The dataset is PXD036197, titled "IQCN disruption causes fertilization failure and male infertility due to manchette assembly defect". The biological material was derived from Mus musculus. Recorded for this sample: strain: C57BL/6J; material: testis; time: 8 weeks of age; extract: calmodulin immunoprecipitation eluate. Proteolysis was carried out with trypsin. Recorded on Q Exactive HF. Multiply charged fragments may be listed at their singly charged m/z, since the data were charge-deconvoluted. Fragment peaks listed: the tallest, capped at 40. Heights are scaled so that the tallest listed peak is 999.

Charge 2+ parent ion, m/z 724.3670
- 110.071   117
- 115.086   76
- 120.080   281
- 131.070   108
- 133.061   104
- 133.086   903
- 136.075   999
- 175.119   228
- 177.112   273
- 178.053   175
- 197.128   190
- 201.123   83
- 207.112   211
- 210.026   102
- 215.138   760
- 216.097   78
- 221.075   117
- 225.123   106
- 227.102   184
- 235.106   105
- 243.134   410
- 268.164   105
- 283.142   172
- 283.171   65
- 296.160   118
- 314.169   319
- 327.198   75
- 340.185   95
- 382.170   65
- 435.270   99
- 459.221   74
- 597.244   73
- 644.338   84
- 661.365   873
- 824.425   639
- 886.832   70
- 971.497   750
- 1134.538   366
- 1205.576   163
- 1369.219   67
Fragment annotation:
175.119 y1 +R
435.270 y3 +LF
661.365 y5 +PE
824.425 y6 +Y
971.497 y7 +F
1205.576 y9 +AY
243.134 b2 +EL
314.169 b3 +A
644.338 y5-NH3
225.123 b2-H2O
296.160 b3-H2O
459.221 b4-H2O
215.138 a2
207.112 int. AY-CO
227.102 int. PE
235.106 int. AY
340.185 int. PEL
120.080 Imm-F
136.075 Imm-Y
First choice: ELAYFYPELFR - 99%
Theoretical neutral mass: 1446.7184 Da | Mass error: +0.8 ppm | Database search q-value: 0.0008 | Protein match: Alpha-S1-casein (CSN1S1, P02662) | Residues: 156-166 | Measured neutral mass: 1446.719 Da